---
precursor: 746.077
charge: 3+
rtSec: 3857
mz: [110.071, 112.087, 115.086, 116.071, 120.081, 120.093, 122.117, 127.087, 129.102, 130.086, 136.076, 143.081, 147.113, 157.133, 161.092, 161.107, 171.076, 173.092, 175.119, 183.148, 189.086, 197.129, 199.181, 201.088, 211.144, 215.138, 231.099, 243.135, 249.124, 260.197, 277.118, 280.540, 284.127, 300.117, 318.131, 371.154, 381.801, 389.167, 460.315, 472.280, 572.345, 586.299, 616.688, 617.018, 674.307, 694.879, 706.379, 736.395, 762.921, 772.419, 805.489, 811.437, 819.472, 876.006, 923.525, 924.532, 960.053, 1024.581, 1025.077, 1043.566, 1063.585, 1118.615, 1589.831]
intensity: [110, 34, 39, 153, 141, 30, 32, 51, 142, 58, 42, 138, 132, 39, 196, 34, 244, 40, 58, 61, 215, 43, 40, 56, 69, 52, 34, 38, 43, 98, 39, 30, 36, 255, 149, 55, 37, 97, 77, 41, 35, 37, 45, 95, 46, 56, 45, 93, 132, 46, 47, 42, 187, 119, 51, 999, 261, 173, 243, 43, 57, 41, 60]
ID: STEAPLIIRPDSGNPLDTVLK
Assignment confidence: 99%
Mods: none | Elemental formula: C98H166N26O33 | Bonds covered: 11 of 20 | From protein: Nicotinamide phosphoribosyltransferase (Nampt, Q99KQ4) | Species: Mus musculus | Measured neutral mass: 2235.209 Da
Fragment matches:
y17^2	924.532
y18^2	960.053
b3-18	300.117
b2-18	171.076
y19^2+i	1025.077
b2	189.086
a2	161.092
y15^2	819.472
y19^2	1024.581
b3	318.131
y1-18	129.102
y1	147.113
y14^2	762.921
y16^2	876.006
y2	260.197
b4	389.167
y4	460.315
PL internal	211.144
PL-28 internal	183.148
y1-17	130.086
EA internal	201.088
b4-18	371.154
y13^2	706.379
y10	1043.566
parent^2	1118.615
EA-28 internal	173.092
TE internal	231.099
imm(R-17)	112.087

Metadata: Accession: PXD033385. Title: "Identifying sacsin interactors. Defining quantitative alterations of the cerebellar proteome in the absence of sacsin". The study's record names Homo sapiens and Mus musculus. Sample conditions: strain: C57BL/6; material: cerebellum; genotype: wild type; extract: whole tissue lysate (8 M urea); method: Orbitrap Exploris 480. The proteins were cleaved with trypsin. Fragmentation used: HCD.